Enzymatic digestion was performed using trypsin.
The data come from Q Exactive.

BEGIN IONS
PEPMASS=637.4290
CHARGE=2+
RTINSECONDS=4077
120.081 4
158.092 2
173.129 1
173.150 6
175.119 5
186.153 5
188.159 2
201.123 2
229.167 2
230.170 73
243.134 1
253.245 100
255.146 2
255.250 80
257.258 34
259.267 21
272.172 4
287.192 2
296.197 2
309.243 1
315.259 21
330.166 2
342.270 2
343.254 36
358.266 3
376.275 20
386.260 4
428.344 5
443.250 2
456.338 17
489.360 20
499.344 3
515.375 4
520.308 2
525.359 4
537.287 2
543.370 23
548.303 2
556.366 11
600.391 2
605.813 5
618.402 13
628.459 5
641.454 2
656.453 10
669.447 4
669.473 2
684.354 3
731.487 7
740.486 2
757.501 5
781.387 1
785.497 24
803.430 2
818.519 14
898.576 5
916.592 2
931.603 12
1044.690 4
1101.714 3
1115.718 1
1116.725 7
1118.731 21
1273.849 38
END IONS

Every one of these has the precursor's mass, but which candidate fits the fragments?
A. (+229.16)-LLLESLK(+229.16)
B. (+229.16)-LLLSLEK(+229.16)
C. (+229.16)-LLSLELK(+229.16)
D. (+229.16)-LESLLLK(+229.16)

(+229.16)-LLSLELK(+229.16), option C.

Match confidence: confident, 99%
Identified fragments:
- y(1), 376.275
- y(2), 489.360
- y(3), 618.402
- y(4), 731.487
- y(5), 818.519
- y(6), 931.603
- b(1), 343.254
- b(2), 456.338
- b(3), 543.370
- b(4), 656.453
- b(5), 785.497
- b(6), 898.576
- y(1)-H2O, 358.266
- y(3)-H2O, 600.391
- b(3)-H2O, 525.359
- a(1), 315.259
- a(2), 428.344
- a(3), 515.375
- a(4), 628.459
- a(5), 757.501
- parent, 1273.849
- internal SLE, 330.166
- internal LSLE, 443.250
- cleaved tag, 230.170